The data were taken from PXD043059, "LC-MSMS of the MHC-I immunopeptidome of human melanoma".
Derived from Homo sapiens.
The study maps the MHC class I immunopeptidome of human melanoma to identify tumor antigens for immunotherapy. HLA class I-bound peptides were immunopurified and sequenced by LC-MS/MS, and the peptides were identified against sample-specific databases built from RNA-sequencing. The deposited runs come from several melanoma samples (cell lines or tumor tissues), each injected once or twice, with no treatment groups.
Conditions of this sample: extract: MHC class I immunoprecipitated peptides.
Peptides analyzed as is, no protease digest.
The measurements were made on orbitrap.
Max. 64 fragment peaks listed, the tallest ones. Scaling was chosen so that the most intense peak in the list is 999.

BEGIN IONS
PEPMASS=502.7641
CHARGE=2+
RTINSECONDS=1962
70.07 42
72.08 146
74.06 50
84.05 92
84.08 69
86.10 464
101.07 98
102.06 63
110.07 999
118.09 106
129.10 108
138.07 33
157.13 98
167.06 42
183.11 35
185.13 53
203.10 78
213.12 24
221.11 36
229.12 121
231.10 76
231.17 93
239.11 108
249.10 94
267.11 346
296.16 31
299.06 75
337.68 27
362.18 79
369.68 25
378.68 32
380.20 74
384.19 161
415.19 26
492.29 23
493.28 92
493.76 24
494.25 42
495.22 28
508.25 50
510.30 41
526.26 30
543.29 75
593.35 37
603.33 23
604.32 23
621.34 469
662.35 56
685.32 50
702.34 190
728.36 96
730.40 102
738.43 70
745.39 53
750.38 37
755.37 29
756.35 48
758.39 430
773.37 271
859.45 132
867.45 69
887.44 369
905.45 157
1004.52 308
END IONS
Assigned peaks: 72.08 Imm-V; 84.05 Imm-E-H2O; 86.10 Imm-L/I; 101.07 Imm-Q; 102.06 Imm-E; 110.07 Imm-H; 118.09 y1; 229.12 y2-H2O; 239.11 a2; 249.10 b2-H2O; 267.11 b2; 362.18 b3-H2O; 380.20 b3; 384.19 y3; 492.29 int. IIQH; 493.28 b4; 493.76 p-H2O++; 494.25 p-NH3++; 495.22 y4-NH3; 508.25 int. IQHE; 593.35 a5; 603.33 b5-H2O; 604.32 b5-NH3; 621.34 b5; 730.40 a6; 738.43 y6; 758.39 b6; 859.45 a7; 867.45 y7; 887.44 b7; 1004.52 p
Suggested sequence: HEIIQHEV, firm, 99%
PTMs: none | Theoretical neutral mass: 1003.5087 Da | Precursor error: +4.9 ppm | Matched intensity: 71% | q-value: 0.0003 | Protein match: E3 ubiquitin-protein ligase RBBP6 (RBBP6, Q7Z6E9) | Neutral mass: 1003.514 Da | Stretches of unproven order: none